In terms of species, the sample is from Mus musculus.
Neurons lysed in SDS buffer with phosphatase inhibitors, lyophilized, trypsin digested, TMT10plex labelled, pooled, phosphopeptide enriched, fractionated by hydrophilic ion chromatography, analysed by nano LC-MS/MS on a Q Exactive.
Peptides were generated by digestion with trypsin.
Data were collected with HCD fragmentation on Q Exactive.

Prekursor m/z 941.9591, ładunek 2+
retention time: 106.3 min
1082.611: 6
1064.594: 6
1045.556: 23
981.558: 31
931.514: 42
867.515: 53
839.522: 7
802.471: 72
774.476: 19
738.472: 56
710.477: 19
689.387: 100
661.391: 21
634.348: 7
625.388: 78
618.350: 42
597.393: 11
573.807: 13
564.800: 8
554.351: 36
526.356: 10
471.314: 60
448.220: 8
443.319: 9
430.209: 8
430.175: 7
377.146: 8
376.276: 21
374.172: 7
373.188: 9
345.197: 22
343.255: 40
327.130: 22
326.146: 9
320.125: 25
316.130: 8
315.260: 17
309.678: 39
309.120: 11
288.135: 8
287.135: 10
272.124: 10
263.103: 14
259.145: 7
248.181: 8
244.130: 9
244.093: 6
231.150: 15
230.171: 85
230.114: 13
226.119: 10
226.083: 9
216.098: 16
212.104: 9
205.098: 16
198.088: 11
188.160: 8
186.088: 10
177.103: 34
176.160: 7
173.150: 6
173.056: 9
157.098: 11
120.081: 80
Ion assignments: b1 +[TMT6plex]-L (343.255), b2 +Q (471.314), b3 +M[Oxidation] (618.350), b4 +A (689.387), b5 +I (802.471), b6 +E (931.514), b7 +N (1045.556), y3-H2O (272.124), b3-CH4SO (554.351), b4-CH4SO (625.388), b5-CH4SO (738.472), b6-CH4SO (867.515), b7-CH4SO (981.558), b8-CH4SO (1082.611), a1 (315.260), a2 (443.319), a4 (661.391), a5 (774.476), internal TQG (287.135), internal GFD (320.125), internal GFDG (377.146), immonium F (120.081), whole tag (230.171)
Leading candidate: [TMT6plex]-LQM[Oxidation]AIENTQGFDGVD
How sure: confident
Mods: a TMT 6/10/11-plex tag on the N-terminus and oxidation on M3
Formula: C77[13C]4H128N19[15N]O29S
Precursor mass error: +2.9 ppm
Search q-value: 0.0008
Protein: E3 ubiquitin-protein ligase NEDD4 (Nedd4, P46935)
Location: 873-887
Protein's organism: Mus musculus
Order not fixed by the main ion series: T8-D15